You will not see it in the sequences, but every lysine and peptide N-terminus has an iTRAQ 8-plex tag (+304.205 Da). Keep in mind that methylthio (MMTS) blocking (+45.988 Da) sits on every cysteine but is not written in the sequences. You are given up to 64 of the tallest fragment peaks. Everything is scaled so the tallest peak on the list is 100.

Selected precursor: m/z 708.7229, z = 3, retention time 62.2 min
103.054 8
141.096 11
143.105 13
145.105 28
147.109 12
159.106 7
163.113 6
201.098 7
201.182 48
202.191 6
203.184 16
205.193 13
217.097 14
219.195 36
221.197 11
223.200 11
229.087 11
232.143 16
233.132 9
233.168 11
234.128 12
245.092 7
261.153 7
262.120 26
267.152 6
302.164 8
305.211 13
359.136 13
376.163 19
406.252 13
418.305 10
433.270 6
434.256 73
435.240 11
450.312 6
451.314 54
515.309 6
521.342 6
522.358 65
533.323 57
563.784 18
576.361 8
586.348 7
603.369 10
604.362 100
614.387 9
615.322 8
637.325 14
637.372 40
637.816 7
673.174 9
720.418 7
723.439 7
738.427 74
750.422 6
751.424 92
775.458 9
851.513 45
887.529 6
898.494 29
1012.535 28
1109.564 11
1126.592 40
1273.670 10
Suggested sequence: EVAFFNNFLTDAK - very strong
Monoisotopic mass: 2123.1513 Da
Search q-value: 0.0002
Source protein: Serrate RNA effector molecule homolog (SRRT, Q9BXP5)
Protein positions: 746-758
Neutral mass: 2123.147 Da
Marked peaks: FN internal (262.120) | whole tag (305.211) | FNN internal (376.163) | b1 (434.256) | y1 (451.314) | b2-H2O (515.309) | y2 (522.358) | b2 (533.323) | a3 (576.361) | b3-H2O (586.348) | b3 (604.362) | y3 (637.372) | y4-H2O (720.418) | y4 (738.427) | b4 (751.424) | y5 (851.513) | b5 (898.494) | b6 (1012.535) | b7-NH3 (1109.564) | b7 (1126.592) | b8 (1273.670)

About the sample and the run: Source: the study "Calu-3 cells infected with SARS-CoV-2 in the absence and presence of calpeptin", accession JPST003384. The sample was prepared from Homo sapiens. Digestion of the proteins employed trypsin. What were the spectra measured on? TripleTOF 5600.